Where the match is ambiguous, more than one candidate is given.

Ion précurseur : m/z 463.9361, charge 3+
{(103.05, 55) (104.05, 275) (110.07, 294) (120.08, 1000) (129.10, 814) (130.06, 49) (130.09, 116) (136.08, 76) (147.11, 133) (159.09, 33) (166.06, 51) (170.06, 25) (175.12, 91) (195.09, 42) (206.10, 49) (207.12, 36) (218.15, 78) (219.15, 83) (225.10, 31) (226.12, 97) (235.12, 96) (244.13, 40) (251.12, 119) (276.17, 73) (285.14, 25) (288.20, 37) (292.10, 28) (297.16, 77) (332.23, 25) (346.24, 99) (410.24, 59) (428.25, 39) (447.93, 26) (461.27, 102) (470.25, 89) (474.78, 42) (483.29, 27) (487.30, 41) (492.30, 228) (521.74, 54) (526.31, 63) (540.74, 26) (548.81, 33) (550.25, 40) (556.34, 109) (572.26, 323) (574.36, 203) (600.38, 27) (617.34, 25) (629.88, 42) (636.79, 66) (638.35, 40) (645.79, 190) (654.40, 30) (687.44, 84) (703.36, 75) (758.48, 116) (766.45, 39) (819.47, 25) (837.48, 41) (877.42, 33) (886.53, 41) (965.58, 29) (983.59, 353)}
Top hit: MFKPQALLDKAK
Confidence: 0.99
Elemental formula: C64H108N16O16S | Monoisotopic mass: 1388.7850 Da | Precursor error: +1.1 ppm | Share of listed intensity explained: 66% | Backbone bonds with an ion: 11 of 11 | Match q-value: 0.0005 | Organism: Homo sapiens | Observed mass: 1388.786 Da | Order not shown by the fragments: none
Marked peaks: imm M 104.05 | imm F 120.08 | y_1-H2O+ 129.10 | y_1-NH3+ 130.09 | y_1+ 147.11 | y_2+ 218.15 | internal PQ 226.12 | internal DK 244.13 | a_2+ 251.12 | internal FK 276.17 | internal PQA 297.16 | y_3+ 346.24 | internal PQAL 410.24 | internal LDKA 428.25 | y_4+ 461.27 | y_9-H2O++ 483.29 | y_9++ 492.30 | y_10++ 556.34 | y_5+ 574.36 | y_11++ 629.88 | internal PQALLD 638.35 | y_6+ 687.44 | b_6+ 703.36 | y_7+ 758.48 | y_8+ 886.53 | y_9-H2O+ 965.58 | y_9+ 983.59

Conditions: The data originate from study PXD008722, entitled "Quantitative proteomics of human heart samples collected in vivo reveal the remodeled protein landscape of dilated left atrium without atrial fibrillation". Species sampled: Homo sapiens. The proteins underwent trypsin digestion. For these measurements the instrument was Q Exactive and fragmentation was done by HCD.